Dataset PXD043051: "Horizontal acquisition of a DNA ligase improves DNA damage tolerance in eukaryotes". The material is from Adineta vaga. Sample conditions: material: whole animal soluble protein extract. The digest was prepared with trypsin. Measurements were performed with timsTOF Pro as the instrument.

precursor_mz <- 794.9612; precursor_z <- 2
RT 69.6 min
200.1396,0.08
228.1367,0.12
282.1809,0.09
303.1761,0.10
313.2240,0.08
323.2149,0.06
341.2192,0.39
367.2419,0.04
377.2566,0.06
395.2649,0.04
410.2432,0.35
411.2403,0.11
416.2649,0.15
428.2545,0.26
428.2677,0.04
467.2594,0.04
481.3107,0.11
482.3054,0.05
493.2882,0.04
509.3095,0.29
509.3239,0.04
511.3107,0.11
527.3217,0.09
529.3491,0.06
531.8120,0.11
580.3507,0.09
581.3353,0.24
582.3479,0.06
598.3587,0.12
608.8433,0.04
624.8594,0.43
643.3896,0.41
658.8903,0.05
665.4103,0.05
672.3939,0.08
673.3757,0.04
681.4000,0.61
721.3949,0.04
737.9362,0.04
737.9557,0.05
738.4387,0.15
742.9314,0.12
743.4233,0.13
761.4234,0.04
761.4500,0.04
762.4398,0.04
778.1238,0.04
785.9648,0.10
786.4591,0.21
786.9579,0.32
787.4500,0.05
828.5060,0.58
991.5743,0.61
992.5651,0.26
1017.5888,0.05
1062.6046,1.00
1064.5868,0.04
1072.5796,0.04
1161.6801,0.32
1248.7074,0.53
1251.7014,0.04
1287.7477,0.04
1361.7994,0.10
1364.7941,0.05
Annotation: y3 at 303.18, y4 at 416.26, y5 at 529.35, y6 at 643.39, y7 at 828.51, y8 at 991.57, y9 at 1062.60, y9++ at 531.81, y10 at 1161.68, y10++ at 581.34, y11 at 1248.71, y11++ at 624.86, y12 at 1361.80, y12++ at 681.40, y13++ at 737.94, b2 at 228.14, b3 at 341.22, b4 at 428.25, b5 at 527.32, b6 at 598.36, b7 at 761.42, b12++ at 672.39, b3-H2O at 323.21, b4-H2O at 410.24, b5-H2O at 509.31, b6-H2O at 580.35, b7-H2O at 743.42, a2 at 200.14, a3 at 313.22, prec-H2O++ at 785.96, prec-NH3++ at 786.46, prec-NH3++ iso1 at 786.96
Sequence: NLLSVAYK(cam)NLIGAR (0.90)
Modifications: carbamidomethylation on K8
Elemental formula: C71H121N21O20
Explained intensity: 80%
Backbone bonds with an ion: 12 of 13
Measured neutral mass: 1587.908 Da